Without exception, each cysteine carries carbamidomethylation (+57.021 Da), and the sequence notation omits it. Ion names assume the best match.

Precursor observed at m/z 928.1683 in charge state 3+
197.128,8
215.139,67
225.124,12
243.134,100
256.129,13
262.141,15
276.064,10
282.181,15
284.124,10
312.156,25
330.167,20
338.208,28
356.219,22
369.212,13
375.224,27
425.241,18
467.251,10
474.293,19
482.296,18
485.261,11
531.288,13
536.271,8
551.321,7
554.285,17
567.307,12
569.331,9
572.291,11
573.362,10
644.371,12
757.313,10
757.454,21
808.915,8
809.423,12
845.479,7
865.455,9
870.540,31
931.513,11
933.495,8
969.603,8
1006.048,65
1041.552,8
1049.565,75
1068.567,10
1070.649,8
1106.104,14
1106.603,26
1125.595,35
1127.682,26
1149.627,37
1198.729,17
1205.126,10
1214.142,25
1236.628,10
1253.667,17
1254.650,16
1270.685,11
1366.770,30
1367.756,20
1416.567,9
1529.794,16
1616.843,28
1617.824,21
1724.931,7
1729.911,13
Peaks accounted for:
y2 +DK 262.141
y3 +L 375.224
y4 +V 474.293
y5 +V 573.362
y8 +TQE 931.513
y9 +H 1068.567
y10 +G 1125.595
y13 +YLQ 1529.794
y14 +S 1616.843
y14 2+ 808.915
y15 +L 1729.911
y15 2+ 865.455
y18 2+ +PAL 1006.048
y19 2+ +S 1049.565
y20 2+ +I 1106.104
y21 2+ +S 1149.627
y22 2+ +E 1214.142
y23 2+ +L 1270.685
b2 +EL 243.134
b3 +L 356.219
b4 +E 485.261
b5 +S 572.291
y11-NH3 1236.628
y22-H2O 2+ 1205.126
b2-H2O 225.124
b3-H2O 338.208
b4-H2O 467.251
b5-H2O 554.285
a2 215.139
SPA internal 256.129
PAL internal 282.181
LES-H2O internal 312.156
LES internal 330.167
ISPA internal 369.212
PALLS internal 482.296
y14 2+ iso1 809.423
y20 2+ iso1 1106.603
Match: ELLESISPALLSYLQGHTQEVVLDK, 0.99
Modifications: none
Formula: C125H204N30O41
Calculated mass: 2781.4800 Da
Backbone bonds with an ion: 16 of 24
Organism: Mus musculus
Order taken from the database: E1-L2, P8-L10, Y13-Q15, T18-E20, D24-K25
Further peaks fit a co-eluting peptide: DCVGPEVENACANPAAGTVILLENLR/3 at m/z 928.12, with b2 276.064, y4 531.288, y5 644.371, y6 757.454, y7 870.540, y10 1127.682

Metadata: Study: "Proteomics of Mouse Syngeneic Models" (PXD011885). Taxon: Mus musculus. Sample details: strain: EMT6; tumor type: breast cancer; extract: membrane-enriched fraction. Enzyme: trypsin. Recorded with HCD fragmentation (instrument: Q Exactive).